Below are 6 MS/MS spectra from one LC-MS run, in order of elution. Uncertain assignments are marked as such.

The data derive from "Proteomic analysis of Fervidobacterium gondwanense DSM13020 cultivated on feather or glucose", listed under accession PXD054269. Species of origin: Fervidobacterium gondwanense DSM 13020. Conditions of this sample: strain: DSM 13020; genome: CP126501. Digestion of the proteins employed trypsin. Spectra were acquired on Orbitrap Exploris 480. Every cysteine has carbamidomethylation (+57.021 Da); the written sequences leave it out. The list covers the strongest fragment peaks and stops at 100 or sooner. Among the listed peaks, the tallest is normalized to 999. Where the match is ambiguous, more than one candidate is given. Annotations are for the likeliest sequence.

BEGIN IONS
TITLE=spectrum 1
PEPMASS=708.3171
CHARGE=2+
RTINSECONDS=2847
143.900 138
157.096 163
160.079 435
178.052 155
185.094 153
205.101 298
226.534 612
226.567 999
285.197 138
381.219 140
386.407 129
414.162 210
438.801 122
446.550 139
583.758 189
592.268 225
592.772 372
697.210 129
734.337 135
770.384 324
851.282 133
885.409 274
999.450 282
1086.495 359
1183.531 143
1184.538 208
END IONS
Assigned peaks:
mz,ion
381.219,y3 +SFK
770.384,y7
885.409,y8 +N(deam)
999.450,y9 +N
1086.495,y10 +S
1183.531,y11 +P
592.268,y11++
583.758,y11-NH3++
205.101,a2
414.162,int PSNN(deam)
1184.538,y11 13C
Possible peptides: {"MTPSNN(deam)GFNASFK": "confident"}
Error: +0.7 ppm
Order not shown by the fragments: M1-T2, G7-A10, S11-K13

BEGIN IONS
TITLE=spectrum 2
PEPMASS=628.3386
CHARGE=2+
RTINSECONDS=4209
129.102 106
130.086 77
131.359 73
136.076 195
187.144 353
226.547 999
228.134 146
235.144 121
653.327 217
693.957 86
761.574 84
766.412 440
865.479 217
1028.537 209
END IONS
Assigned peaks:
mz,ion
653.327,y5
766.412,y6 +I
865.479,y7 +V
1028.537,y8 +Y
228.134,b3 +AGV
136.076,Imm-Y
Possible peptides: {"AGVYVISYDRL": "probable"}
Error: +1.4 ppm
Order not shown by the fragments: A1-V3, S7-L11

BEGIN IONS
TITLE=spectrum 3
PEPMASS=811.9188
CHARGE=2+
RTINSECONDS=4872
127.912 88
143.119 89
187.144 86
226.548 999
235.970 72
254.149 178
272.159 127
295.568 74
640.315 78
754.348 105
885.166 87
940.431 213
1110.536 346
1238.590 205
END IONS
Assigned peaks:
mz,ion
640.315,y6
754.348,y7 +N
940.431,y8 +W
1110.536,y10 +GL
1238.590,y11 +Q
272.159,b3 +GLT
254.149,b3-H2O
143.119,a2
Possible peptides: {"GLTLQGLWNGGTYSR": "probable"}
Error: +1.1 ppm
Order not shown by the fragments: G1-T3, G6-L7, G10-R15

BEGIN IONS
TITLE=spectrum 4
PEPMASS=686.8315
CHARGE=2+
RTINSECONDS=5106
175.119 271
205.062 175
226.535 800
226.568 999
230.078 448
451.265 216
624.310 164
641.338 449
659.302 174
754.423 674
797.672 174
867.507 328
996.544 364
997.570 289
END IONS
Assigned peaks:
mz,ion
175.119,y1 +R
451.265,y3 +YI
641.338,y4 +W(kyn)
754.423,y5 +I
867.507,y6 +I
996.544,y7 +E
230.078,b3 +DGG
624.310,y4-NH3
205.062,int GM(ox)
Possible peptides: {"DGGM(ox)EIIW(kyn)YIR": "probable"}
Error: -0.6 ppm
Order not shown by the fragments: D1-G3, Y9-I10

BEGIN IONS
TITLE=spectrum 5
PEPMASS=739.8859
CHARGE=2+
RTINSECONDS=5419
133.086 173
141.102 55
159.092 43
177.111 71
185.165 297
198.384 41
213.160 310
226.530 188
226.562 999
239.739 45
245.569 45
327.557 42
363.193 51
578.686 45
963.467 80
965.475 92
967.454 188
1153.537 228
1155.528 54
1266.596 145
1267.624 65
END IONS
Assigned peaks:
mz,ion
363.193,y3 +STR
967.454,y8
1153.537,y9 +W
1266.596,y10 +I
213.160,b2 +VI
185.165,a2
159.092,Imm-W
Possible peptides: {"VIIWGIDEW(kyn)STR": "unlikely"}

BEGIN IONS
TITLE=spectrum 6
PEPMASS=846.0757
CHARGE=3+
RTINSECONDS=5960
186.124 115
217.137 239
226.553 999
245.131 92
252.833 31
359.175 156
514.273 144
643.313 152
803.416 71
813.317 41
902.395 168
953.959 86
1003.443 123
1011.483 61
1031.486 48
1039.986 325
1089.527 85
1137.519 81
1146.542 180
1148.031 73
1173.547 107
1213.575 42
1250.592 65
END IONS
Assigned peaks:
mz,ion
514.273,y5
643.313,y6 +E
902.395,y9 +GSD
1003.443,y10 +T
1173.547,y12 +GL
953.959,y18++
1011.483,y19++ +D
1039.986,y20++ +G
1089.527,y21++ +V
1146.542,y22++ +N
245.131,b2 +ML
359.175,b3 +N
1137.519,b10
1250.592,b11 +I
1031.486,y20-NH3++
217.137,a2
Possible peptides: {"MLNVGDWDAIIIGLTGSDEPQGGR plus a sodium ion in place of a proton (+21.982 Da), site not determined": "probable"}